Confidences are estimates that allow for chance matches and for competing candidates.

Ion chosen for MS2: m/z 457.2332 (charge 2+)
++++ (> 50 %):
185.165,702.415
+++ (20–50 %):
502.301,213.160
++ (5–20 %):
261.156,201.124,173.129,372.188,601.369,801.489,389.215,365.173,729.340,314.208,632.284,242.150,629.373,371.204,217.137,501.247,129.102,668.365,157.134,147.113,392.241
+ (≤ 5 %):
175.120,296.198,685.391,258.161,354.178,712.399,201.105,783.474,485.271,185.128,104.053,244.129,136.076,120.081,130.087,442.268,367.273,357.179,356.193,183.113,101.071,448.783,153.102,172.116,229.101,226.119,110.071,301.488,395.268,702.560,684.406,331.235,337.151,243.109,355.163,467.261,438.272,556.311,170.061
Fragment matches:
imm. M 104.053
imm. Y 136.076
a2 157.134
y1 175.120
b2 185.128
y5++ 365.173
y3 501.247
y4 632.284
y5 729.340
Suggested sequence: LAPMYYR
Match probability: 40%
Not ruled out: something else [60%]
Precursor neutral mass: 912.452 Da

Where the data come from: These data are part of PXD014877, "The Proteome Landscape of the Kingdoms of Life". Sample conditions: organism: Gallus gallus; fraction: high-pH fraction 7. Protein cleavage by trypsin. Spectra from Q Exactive, fragmentation method HCD.